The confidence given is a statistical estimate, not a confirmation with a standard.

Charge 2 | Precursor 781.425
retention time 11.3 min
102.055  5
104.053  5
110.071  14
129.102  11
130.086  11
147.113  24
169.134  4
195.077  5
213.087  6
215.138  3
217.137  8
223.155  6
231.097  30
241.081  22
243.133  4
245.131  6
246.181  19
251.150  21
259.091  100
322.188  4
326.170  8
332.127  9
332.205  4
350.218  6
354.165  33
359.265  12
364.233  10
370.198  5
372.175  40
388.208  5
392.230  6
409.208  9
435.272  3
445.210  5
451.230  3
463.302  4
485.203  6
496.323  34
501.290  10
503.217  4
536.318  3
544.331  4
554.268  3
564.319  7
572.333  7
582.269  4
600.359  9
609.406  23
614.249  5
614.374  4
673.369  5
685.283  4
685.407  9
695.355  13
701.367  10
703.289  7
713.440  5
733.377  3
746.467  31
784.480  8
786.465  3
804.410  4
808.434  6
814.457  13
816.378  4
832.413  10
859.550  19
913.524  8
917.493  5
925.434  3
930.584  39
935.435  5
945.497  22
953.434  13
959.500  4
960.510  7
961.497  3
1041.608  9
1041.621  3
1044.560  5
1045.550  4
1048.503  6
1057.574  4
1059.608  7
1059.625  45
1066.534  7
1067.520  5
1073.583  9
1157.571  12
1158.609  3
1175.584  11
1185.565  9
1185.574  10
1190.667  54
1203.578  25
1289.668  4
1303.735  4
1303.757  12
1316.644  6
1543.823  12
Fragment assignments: {"102.055": "a1", "104.053": "imm(M)", "110.071": "imm(H)", "129.102": "y1-18", "130.086": "y1-17", "147.113": "y1", "215.138": "int EL-28", "217.137": "int LM-28", "223.155": "int LH-28", "231.097": "a2", "241.081": "b2-18", "243.133": "int EL", "245.131": "int LM", "246.181": "y2", "251.150": "int LH", "259.091": "b2", "322.188": "int ALH", "332.127": "int MEA", "350.218": "int HLV", "354.165": "b3-18", "359.265": "y3", "364.233": "int LHL", "372.175": "b3", "388.208": "int HLH", "435.272": "int ALHL", "445.210": "int LMEA", "451.230": "int EALH", "463.302": "int LHLV", "485.203": "b4-18", "496.323": "y4", "501.290": "int LHLH", "503.217": "b4", "609.406": "y5", "614.249": "b5-18", "685.283": "b6-18", "703.289": "b6", "746.467": "y6", "816.378": "b7", "859.550": "y7", "930.584": "y8", "935.435": "b8-18", "953.434": "b8", "1041.621": "y9-18", "1048.503": "b9-18", "1059.625": "y9", "1066.534": "b9", "1175.584": "a10", "1185.574": "b10-18", "1190.667": "y10", "1203.578": "b10", "1303.757": "y11", "1316.644": "b11"}
Shortlist:
  EELMEALHLHLVK [0.99]
Modifications: none
Theoretical neutral mass: 1560.8334 Da
Share of listed intensity explained: 72%
Cleavages seen: 11 of 12
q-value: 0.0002
Order taken from the database: none

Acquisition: Sample conditions: material: cells. Digestion protease: trypsin. The mass spectrometer was Orbitrap Fusion Lumos.